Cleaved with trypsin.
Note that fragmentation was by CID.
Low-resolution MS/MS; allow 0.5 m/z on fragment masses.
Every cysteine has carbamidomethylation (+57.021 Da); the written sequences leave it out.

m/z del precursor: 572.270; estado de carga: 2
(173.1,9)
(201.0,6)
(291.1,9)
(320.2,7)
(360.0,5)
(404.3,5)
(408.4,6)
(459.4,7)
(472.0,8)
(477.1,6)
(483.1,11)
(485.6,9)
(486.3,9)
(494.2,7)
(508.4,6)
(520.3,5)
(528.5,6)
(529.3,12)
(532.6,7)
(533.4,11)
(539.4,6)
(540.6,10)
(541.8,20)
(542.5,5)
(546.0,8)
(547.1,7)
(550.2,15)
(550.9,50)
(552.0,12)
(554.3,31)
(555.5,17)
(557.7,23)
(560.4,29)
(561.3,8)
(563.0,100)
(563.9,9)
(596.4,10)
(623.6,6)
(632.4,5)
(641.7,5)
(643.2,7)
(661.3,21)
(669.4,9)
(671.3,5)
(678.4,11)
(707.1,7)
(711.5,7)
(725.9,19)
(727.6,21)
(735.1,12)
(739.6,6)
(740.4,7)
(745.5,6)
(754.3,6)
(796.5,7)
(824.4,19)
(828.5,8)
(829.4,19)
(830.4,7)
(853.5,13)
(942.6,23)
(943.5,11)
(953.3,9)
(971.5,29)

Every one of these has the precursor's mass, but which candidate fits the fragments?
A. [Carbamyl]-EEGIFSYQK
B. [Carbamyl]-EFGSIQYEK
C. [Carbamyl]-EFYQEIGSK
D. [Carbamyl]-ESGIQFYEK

Choose C, [Carbamyl]-EFYQEIGSK.

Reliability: fairly high
Marked peaks:
173.1	b(1)
291.1	y(3)
320.2	b(2)
404.3	y(4)
483.1	b(3)
486.3	y(8)^2+
533.4	y(5)
563.0	precursor-18^2+
643.2	y(6)-18
661.3	y(6)
740.4	b(5)
824.4	y(7)
853.5	b(6)
971.5	y(8)